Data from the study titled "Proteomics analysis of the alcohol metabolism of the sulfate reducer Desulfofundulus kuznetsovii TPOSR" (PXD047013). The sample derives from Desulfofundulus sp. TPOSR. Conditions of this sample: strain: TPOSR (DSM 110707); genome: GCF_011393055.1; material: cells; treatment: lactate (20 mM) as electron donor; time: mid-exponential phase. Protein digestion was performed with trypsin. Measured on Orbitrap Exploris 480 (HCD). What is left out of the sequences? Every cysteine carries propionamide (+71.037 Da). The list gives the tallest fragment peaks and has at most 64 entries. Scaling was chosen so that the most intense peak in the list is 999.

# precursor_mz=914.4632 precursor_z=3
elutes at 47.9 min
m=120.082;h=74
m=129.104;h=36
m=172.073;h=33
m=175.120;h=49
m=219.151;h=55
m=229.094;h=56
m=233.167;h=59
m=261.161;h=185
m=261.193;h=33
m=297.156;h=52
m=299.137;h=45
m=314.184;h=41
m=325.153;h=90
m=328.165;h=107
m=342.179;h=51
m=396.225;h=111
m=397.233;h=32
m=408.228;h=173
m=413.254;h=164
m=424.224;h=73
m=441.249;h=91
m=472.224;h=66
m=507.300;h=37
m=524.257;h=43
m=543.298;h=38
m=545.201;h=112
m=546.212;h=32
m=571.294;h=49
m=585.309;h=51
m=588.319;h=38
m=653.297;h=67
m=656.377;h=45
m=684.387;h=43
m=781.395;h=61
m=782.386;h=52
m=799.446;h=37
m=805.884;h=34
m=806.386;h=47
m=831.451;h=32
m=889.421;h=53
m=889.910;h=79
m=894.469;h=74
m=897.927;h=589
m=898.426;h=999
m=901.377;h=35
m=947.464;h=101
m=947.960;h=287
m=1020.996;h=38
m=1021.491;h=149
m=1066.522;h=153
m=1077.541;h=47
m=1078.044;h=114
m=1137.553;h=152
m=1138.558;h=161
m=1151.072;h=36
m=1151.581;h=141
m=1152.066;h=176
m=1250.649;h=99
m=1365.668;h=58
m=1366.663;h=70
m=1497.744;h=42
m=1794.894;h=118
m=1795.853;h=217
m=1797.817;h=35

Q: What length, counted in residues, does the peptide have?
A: 25 residues in total.

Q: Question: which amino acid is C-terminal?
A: Residue: arginine (R).

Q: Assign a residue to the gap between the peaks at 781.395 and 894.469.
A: The two peaks differ by 113.074; this matches leucine or isoleucine (L/I), residue mass 113.084.

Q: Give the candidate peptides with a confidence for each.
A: VGNGIFLFVPSNMDIAGDIKEYGER [firm]

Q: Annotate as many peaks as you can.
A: 175.120 is y1 +R, 524.257 is y4 +YGE, 653.297 is y5 +E, 781.395 is y6 +K, 894.469 is y7 +I, 1066.522 is y9 +GD, 1137.553 is y10 +A, 1250.649 is y11 +I, 1365.668 is y12 +D, 805.884 is y14²⁺ +NM, 897.927 is y16²⁺ +PS, 947.464 is y17²⁺ +V, 1020.996 is y18²⁺ +F, 1077.541 is y19²⁺ +L, 1151.072 is y20²⁺ +F, 328.165 is b4, 441.249 is b5 +I, 588.319 is b6 +F, 889.421 is y16-NH3²⁺, 424.224 is b5-NH3, 571.294 is b6-NH3, 684.387 is b7-NH3, 831.451 is b8-NH3, 129.104 is a2, 413.254 is a5, 229.094 is int GNG, 299.137 is int PSN, 342.179 is int GNGI, 408.228 is int FLF, 507.300 is int FLFV, 120.082 is immonium F, 806.386 is y14²⁺ isotope, 898.426 is y16²⁺ isotope, 1078.044 is y19²⁺ isotope, 1138.558 is y10 isotope, 1366.663 is y12 isotope